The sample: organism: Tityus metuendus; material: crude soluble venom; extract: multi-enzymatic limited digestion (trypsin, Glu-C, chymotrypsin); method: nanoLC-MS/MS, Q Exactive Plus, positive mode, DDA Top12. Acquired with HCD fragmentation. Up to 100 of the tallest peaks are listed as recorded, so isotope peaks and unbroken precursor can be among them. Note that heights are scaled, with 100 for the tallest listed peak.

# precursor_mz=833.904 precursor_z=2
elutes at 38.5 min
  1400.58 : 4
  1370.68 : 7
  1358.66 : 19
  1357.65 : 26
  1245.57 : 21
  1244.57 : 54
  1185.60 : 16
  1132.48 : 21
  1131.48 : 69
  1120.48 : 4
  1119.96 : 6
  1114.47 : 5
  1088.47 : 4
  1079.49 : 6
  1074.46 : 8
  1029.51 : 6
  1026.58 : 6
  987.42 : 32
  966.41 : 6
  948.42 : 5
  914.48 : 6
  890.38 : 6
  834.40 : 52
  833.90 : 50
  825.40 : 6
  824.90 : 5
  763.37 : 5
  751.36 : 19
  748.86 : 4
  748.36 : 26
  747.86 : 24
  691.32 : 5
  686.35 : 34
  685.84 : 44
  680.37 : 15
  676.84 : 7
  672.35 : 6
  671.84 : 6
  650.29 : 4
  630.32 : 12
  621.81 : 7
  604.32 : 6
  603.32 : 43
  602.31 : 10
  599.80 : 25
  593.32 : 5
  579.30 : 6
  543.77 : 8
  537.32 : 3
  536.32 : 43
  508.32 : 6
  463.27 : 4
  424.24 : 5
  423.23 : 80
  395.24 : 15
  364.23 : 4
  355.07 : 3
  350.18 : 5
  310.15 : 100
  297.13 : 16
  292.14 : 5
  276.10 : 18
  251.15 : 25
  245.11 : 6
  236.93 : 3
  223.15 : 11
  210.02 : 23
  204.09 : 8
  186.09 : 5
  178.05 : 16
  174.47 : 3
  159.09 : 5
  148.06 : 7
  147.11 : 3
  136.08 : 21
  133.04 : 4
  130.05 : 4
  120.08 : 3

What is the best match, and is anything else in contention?
TAHLIGSPHDGVGQMF
P(correct): 0.99

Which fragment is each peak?
297.13 y2, 890.38 y8, 987.42 y9, 1074.46 y10, 1131.48 y11, 1244.57 y12, 1357.65 y13, 747.86 y14²⁺, 310.15 b3, 423.23 b4, 536.32 b5, 680.37 b7, 914.48 b9, 1029.51 b10, 543.77 b11²⁺, 1185.60 b12, 621.81 b13²⁺, 1370.68 b14, 685.84 b14²⁺, 751.36 b15²⁺, 1114.47 y11-NH3, 292.14 b3-H2O, 676.84 b14-H2O²⁺, 395.24 a4, 508.32 a5, 824.90 p-H2O²⁺, 825.40 p-NH3²⁺, 833.90 p²⁺, 186.09 int GQ, 223.15 int HL-CO, 251.15 int HL, 364.23 int HLI, 120.08 imm. F, 424.24 b4 13C, 537.32 b5 13C, 686.35 b14²⁺ 13C, 748.36 y14²⁺ 13C, 748.86 y14²⁺ 13C2, 834.40 p²⁺ 13C, 1132.48 y11 13C, 1245.57 y12 13C

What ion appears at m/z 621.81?
At m/z 621.81: b13²⁺, corresponding to the first 13 residues (TAHLIGSPHDGVG), charge 2+.

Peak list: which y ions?
y2, y8, y9, y10, y11, y12, y13 and y14.

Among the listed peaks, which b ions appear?
b3, b4, b5, b7, b9, b10, b11, b12, b13, b14 and b15.

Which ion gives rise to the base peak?
m/z 310.15: b3, the first 3 residues (TAH), charge 1+.